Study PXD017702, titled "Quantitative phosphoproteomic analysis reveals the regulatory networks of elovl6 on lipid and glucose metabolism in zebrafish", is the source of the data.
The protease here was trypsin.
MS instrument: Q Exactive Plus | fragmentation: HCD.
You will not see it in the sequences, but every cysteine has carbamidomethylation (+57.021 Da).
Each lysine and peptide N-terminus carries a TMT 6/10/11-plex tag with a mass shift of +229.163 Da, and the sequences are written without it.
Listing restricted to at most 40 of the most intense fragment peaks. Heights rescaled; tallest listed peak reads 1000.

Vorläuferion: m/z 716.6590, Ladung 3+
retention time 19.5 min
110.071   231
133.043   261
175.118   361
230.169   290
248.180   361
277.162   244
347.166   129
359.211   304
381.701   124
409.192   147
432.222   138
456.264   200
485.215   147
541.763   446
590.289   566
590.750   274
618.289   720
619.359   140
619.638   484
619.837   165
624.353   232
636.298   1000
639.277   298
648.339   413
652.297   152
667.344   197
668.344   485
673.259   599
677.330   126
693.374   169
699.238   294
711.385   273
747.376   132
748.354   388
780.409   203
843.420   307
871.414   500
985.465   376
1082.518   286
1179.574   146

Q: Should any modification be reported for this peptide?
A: Yes, the following: phosphorylation on S11.

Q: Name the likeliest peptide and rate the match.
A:
- EPPASCPPPAS(+79.97)PTSNSSR	very strong

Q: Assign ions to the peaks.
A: 175.118 is y1 | 748.354 is y7 | 590.750 is y11^2 | 639.277 is y12^2 | 359.211 is b1 | 456.264 is b2 | 624.353 is b4 | 711.385 is b5 | 871.414 is b6 | 409.192 is y8-H3PO4^2 | 985.465 is y10-H3PO4 | 1082.518 is y11-H3PO4 | 541.763 is y11-H3PO4^2 | 1179.574 is y12-H3PO4 | 590.289 is y12-H3PO4^2 | 693.374 is b5-H2O | 843.420 is a6 | 133.043 is Imm-C(cam) | 230.169 is whole tag

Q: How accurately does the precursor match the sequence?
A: Theoretical m/z = 716.6592, thus error = -0.3 ppm.

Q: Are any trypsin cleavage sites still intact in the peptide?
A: There are none.